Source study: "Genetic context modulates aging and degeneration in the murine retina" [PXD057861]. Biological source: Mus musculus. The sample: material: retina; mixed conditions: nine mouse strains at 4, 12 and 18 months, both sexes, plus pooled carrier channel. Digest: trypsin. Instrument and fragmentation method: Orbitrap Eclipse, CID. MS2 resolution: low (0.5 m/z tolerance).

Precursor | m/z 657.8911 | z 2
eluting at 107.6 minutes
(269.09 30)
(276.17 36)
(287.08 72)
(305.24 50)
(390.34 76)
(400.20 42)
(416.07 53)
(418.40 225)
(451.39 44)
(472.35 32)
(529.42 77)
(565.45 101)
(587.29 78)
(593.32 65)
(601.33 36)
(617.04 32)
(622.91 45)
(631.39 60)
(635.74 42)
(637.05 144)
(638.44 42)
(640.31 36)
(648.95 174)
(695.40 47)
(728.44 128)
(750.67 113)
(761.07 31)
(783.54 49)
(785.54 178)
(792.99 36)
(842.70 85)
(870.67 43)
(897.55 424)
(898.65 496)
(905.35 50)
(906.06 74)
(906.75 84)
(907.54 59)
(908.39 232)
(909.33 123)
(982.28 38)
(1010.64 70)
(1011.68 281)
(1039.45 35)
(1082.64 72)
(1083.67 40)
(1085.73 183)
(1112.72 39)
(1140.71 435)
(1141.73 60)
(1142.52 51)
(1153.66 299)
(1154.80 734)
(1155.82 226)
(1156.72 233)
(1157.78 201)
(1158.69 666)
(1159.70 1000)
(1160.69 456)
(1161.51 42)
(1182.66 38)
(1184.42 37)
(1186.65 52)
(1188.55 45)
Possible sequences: {"(+304.21)-LFYGLIER": "firm"}
Formula: C57[13C]7H100N12[15N]2O15 | Explained intensity: 30% | Bond coverage: 7 of 7 | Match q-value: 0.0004 | Protein match: Peroxisomal N(1)-acetyl-spermine/spermidine oxidase (Paox, Q8C0L6) | Species: Mus musculus
Matched peaks:
m/z 390.34: a1
m/z 400.20: y3-NH3
m/z 418.40: b1
m/z 565.45: b2
m/z 648.95: prec-H2O²⁺
m/z 728.44: b3
m/z 750.67: y6
m/z 785.54: b4
m/z 897.55: y7
m/z 898.65: b5
m/z 1011.68: b6
m/z 1112.72: a7
m/z 1140.71: b7
m/z 1141.73: b7 M+1